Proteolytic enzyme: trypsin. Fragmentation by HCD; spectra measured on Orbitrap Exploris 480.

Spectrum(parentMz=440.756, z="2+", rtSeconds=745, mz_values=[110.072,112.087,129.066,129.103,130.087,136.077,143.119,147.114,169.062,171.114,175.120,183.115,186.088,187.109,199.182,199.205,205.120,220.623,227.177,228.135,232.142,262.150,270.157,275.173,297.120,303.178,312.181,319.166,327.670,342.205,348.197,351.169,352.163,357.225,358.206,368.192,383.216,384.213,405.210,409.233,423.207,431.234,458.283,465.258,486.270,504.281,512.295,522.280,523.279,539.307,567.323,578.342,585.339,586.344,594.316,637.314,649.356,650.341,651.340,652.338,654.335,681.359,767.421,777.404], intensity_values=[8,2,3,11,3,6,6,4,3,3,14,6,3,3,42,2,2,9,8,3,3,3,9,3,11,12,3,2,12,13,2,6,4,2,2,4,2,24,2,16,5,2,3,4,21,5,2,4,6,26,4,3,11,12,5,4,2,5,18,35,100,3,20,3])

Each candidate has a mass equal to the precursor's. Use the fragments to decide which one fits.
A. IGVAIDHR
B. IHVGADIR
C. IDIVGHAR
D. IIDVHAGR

D.

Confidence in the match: confident, 99%
Fragment annotation: H immonium (110.07) | R-17 immonium (112.09) | AG internal (129.07) | y1 (175.12) | a2 (199.18) | y4^2+ (220.62) | b2 (227.18) | y2 (232.14) | y5^2+ (270.16) | y3 (303.18) | y6^2+ (327.67) | b3 (342.21) | DVH internal (352.16) | y7^2+ (384.21) | y4-17 (423.21) | y5-17 (522.28) | y5 (539.31) | y6-17 (637.31) | y6 (654.34) | y7 (767.42)